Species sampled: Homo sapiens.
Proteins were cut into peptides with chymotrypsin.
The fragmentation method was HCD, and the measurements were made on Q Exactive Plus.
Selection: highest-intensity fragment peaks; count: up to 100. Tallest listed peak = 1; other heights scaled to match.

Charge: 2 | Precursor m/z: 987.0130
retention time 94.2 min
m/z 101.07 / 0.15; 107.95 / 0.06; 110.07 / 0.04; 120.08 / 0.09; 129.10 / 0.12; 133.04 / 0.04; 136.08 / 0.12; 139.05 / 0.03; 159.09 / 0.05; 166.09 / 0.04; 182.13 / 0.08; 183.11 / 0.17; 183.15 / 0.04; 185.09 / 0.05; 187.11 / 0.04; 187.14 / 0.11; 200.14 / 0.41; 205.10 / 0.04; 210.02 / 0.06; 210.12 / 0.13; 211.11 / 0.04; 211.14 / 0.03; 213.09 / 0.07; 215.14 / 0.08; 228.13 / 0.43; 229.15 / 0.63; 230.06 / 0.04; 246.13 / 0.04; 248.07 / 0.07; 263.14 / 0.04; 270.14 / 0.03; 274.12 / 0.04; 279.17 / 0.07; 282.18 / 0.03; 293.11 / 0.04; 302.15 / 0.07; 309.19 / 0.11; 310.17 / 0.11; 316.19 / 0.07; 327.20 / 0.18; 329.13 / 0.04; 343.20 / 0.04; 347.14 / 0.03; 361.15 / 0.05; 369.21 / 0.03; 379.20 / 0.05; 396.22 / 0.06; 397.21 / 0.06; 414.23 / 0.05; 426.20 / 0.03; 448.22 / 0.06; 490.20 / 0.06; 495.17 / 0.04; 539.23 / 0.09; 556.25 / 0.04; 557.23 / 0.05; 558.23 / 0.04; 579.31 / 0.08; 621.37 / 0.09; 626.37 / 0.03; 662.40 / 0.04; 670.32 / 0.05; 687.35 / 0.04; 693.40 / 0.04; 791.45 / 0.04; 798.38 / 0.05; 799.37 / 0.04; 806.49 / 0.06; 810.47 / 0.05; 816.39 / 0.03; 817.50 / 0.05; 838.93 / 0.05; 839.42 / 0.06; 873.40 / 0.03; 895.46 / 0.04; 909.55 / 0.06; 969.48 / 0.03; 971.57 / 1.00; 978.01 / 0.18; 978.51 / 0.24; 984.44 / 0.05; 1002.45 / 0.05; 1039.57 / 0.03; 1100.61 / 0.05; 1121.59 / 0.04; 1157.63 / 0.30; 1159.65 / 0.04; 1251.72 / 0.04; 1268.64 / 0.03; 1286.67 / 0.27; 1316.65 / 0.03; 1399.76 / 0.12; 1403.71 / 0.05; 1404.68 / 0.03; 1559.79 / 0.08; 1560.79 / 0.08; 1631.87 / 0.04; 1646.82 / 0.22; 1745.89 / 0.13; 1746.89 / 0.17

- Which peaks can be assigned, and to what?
  y1 +F (166.09); y2 +L (279.17); y5 +RSV (621.37); y7 +PV (817.50); y9 +PG (971.57); y10 +E (1100.61); y11 +G (1157.63); y11++ (579.31); y12 +E (1286.67); y13 +I (1399.76); y14 +C(cam) (1559.79); y15 +S (1646.82); y16 +V (1745.89); b2 +QV (228.13); b3 +V (327.20); b4 +S (414.23); b6 +C(cam)I (687.35); b7 +E (816.39); b9 +GE (1002.45); b2-H2O (210.12); b2-NH3 (211.11); b3-H2O (309.19); b3-NH3 (310.17); b4-H2O (396.22); b4-NH3 (397.21); b5-H2O (556.25); b5-NH3 (557.23); b6-NH3 (670.32); b7-H2O (798.38); b7-NH3 (799.37); b9-H2O (984.44); b16-H2O++ (838.93); b16-NH3++ (839.42); b17-H2O++ (895.46); a1 (101.07); a2 (200.14); p-H2O++ (978.01); p-NH3++ (978.51); internal-VS (187.11); internal-SC(cam)-H2O (230.06); internal-C(cam)I-CO (246.13); internal-SC(cam) (248.07); internal-C(cam)I (274.12); internal-VSC(cam)-H2O (329.13); internal-VSC(cam) (347.14); internal-SC(cam)I (361.15); internal-SC(cam)IE (490.20); immonium F (120.08); immonium C(cam) (133.04); y14 M+1 (1560.79); y16 M+1 (1746.89)

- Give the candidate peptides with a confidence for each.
  QVVSC(cam)IEGEPGPVRSVLF - 99%

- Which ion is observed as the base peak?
  m/z: 971.57 | Ion: y9 | Description: the last 9 residues (PGPVRSVLF), charge 1+